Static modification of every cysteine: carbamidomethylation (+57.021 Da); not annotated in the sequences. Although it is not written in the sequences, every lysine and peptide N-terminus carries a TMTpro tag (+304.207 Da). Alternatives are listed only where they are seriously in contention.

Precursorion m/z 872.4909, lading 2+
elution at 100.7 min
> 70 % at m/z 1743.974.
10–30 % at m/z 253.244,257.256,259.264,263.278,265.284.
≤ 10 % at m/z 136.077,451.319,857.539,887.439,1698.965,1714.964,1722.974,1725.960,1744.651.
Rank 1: SSGTSYPD[Dehydrated]VLK
Probability correct: 0.35
Annotation:
136.08  Imm-Y
451.32  y1
857.54  y5
887.44  b6
1743.97  precursor

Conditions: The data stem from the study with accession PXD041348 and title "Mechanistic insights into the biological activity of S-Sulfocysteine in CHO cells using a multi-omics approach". The sample originates from Cricetulus griseus. Proteolysis: trypsin. Measurements were performed with timsTOF Pro as the instrument.